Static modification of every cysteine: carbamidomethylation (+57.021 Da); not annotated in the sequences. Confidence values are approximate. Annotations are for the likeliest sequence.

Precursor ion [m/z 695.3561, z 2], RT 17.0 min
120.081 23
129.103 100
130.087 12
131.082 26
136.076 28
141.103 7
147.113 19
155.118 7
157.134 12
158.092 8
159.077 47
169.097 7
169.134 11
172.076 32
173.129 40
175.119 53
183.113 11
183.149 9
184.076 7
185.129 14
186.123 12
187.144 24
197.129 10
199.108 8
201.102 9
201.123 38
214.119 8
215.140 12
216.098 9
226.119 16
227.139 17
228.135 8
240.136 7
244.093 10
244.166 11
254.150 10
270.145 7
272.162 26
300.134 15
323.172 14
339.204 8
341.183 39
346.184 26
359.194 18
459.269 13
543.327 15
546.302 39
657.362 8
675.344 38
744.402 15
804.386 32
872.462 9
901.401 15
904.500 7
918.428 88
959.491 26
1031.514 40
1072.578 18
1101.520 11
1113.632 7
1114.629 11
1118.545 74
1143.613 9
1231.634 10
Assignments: a2 = 131.082 | int AL-CO = 157.134 | y1-NH3 = 158.092 | b2 = 159.077 | int LS-CO = 173.129 | y1 = 175.119 | int LS-H2O = 183.113 | int AL = 185.129 | int LS = 201.123 | int NE-CO = 216.098 | int LN = 228.135 | int NE = 244.093 | a3 = 244.166 | b3-H2O = 254.150 | b3 = 272.162 | b4-H2O = 341.183 | y3 = 346.184 | b4 = 359.194 | y4 = 459.269 | y5 = 546.302 | y6 = 675.344 | y7 = 804.386 | y8-NH3 = 901.401 | y8 = 918.428 | y9 = 1031.514 | y10-NH3 = 1101.520 | y10 = 1118.545 | y11 = 1231.634
Call: SALSLNEESLGNR
P(correct): 99%
Precursor error: +5.8 ppm
Bond coverage: 10 of 12
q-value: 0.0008
Protein: Eukaryotic translation initiation factor 4B (EIF4B, P23588)
Residues: 152-164
Taxon: Homo sapiens
Observed mass: 1388.698 Da

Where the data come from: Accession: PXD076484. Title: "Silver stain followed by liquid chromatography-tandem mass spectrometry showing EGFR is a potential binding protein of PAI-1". The specimen is from Homo sapiens. Sample conditions: strain: Panc-1; material: pancreatic ductal adenocarcinoma cells; treatment: pull-down with bait Flag-PAI-1; extract: anti-Flag immunoprecipitate. Digested with trypsin. Which instrument and fragmentation? Q Exactive Plus and HCD.